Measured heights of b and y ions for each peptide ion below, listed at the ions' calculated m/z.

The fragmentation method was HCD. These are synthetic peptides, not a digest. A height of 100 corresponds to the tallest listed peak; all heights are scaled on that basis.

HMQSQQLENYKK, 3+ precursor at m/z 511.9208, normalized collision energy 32
147.113 29 y1
242.602 7 b4^2+
269.107 60 b2
275.208 31 y2
276.661 3 y4^2+
306.632 31 b5^2+
341.182 5 y5^2+
370.661 17 b6^2+
397.165 48 b3
397.724 13 y6^2+
427.203 5 b7^2+
438.271 21 y3
461.753 3 y7^2+
484.197 48 b4
552.314 49 y4
612.256 63 b5
681.357 100 y5
698.848 7 y11^2+
740.314 56 b6
794.441 77 y6
853.398 7 b7
922.499 20 y7
982.441 3 b8
1096.484 3 b9
1137.590 4 y9

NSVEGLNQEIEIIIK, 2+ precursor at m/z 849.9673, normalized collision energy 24
147.113 20 y1
202.082 31 b2
260.197 25 y2
301.151 69 b3
373.281 47 y3
430.193 46 b4
486.365 28 y4
487.215 10 b5
600.299 22 b6
615.408 25 y5
699.896 11 y12^2+
714.342 22 b7
728.492 15 y6
749.430 38 y13^2+
985.593 20 y8
1099.636 100 y9
1212.720 16 y10
1213.570 17 b11
1269.741 100 y11
1398.784 82 y12

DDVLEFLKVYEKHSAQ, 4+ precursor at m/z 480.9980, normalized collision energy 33
147.076 48 y1
218.114 9 y2
231.061 69 b2
330.130 6 b3
442.204 19 y4
450.579 5 y11^3+
481.241 18 y8^2+
493.593 7 y12^3+
531.287 29 y13^3+
545.288 38 y9^2+
570.299 17 y5
601.830 25 y10^2+
675.364 90 y11^2+
699.342 17 y6
739.886 100 y12^2+
740.390 77 b12^2+
796.428 47 y13^2+
862.405 40 y7
961.474 30 y8
1089.569 10 y9

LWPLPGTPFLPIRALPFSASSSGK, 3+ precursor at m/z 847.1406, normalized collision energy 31
147.113 2 y1
204.134 6 y2
291.166 7 y3
300.171 36 b2
378.198 7 y4
397.223 9 b3
434.214 2 y9^2+
465.230 7 y5
510.307 2 b4
536.267 4 y6
623.299 6 y7
709.394 9 y14^2+
765.936 8 y15^2+
770.368 1 y8
839.470 6 y16^2+
867.421 16 y9
887.996 47 y17^2+
938.520 6 y18^2+
967.031 9 y19^2+
980.505 1 y10
1015.557 100 y20^2+
1051.542 1 y11
1072.099 5 y21^2+
1120.625 16 y22^2+
1417.780 12 y14
1530.864 1 y15
1774.985 4 y17

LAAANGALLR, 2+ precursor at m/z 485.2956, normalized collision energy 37
175.119 29 y1
185.128 87 b2
256.166 27 b3
288.203 10 y2
327.203 1 b4
401.287 14 y3
472.324 11 y4
498.267 2 b6
529.346 41 y5
643.389 64 y6
714.426 56 y7
785.463 100 y8
856.500 45 y9

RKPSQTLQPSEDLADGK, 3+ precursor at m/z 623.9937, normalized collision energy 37
147.113 11 y1
204.134 39 y2
235.148 2 b4^2+
285.203 6 b2
299.177 4 b5^2+
319.161 24 y3
349.701 10 b6^2+
390.198 32 y4
406.243 13 b7^2+
466.222 14 y9^2+
469.288 4 b4
470.272 9 b8^2+
503.282 25 y5
562.315 3 b10^2+
597.347 21 b5
618.309 21 y6
684.349 2 b12^2+
698.394 18 b6
747.352 12 y7
811.478 23 b7
834.384 34 y8
931.437 100 y9
939.537 28 b8
1059.495 2 y10

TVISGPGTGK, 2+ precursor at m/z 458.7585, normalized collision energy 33
147.113 8 y1
201.123 66 b2
204.134 6 y2
305.182 10 y3
314.207 2 b3
358.701 2 y8^2+
362.203 3 y4
459.256 39 y5
516.278 46 y6
603.310 90 y7
716.394 100 y8
815.462 3 y9

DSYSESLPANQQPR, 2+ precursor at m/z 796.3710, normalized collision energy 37
175.119 4 y1
203.066 7 b2
272.172 16 y2
366.130 4 b3
400.230 4 y3
405.714 3 y7^2+
453.162 4 b4
528.289 4 y4
642.332 5 y5
713.369 5 y6
810.422 100 y7
923.506 9 y8
1010.538 15 y9
1139.580 4 y10
1226.612 5 y11

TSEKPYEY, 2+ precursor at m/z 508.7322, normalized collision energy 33
182.081 100 y1
189.087 40 b2
311.124 7 y2
318.130 5 b3
353.674 2 b6^2+
446.225 6 b4
543.277 3 b5
571.240 77 y4
699.335 24 y5
706.341 19 b6
828.377 22 y6
835.383 18 b7
915.409 24 y7